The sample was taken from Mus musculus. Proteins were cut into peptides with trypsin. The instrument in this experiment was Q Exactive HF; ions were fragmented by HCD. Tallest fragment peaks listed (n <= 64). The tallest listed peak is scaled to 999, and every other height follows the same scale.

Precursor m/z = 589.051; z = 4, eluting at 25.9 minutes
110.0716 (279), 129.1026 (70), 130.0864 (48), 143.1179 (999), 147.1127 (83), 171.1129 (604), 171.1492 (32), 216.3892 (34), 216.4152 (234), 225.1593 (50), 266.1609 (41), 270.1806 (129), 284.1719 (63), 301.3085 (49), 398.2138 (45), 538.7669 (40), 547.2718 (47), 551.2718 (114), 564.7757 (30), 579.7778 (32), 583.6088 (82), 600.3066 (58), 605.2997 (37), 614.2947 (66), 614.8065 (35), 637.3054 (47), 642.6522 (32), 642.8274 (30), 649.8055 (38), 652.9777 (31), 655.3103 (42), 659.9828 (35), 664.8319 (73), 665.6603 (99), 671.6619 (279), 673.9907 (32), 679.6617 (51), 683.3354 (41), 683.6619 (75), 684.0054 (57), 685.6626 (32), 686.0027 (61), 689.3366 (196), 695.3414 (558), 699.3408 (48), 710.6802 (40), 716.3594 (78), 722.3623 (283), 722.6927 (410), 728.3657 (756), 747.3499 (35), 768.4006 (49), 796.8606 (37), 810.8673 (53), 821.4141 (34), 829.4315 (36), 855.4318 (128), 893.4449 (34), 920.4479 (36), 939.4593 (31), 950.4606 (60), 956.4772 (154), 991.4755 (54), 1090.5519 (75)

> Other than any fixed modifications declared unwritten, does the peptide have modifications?
No modification to report.

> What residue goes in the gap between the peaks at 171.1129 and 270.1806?
The peaks are 99.0677 apart, matching valine (V) with residue mass 99.0684.

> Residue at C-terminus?
K = lysine.

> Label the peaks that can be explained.
  147.1127 y1
  284.1719 y2
  398.2138 y3
  655.3103 y5
  768.4006 y6
  855.4318 y7
  956.4772 y8
  547.2718 y9(2+)
  642.6522 y18(3+)
  671.6619 y19(3+)
  695.3414 y20(3+)
  728.3657 y21(3+)
  171.1129 b2
  270.1806 b3
  129.1026 y1-H2O
  130.0864 y1-NH3
  266.1609 y2-H2O
  637.3054 y5-H2O
  939.4593 y8-NH3
  143.1179 a2
  110.0716 imm(H)

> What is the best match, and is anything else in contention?
AVVASSRLGSASSSHTSIQENHK
Estimated probability: 0.99
Close rivals: none close

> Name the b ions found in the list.
b2 and b3.

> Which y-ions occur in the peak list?
y1, y2, y3, y5, y6, y7, y8, y9, y18, y19, y20 and y21.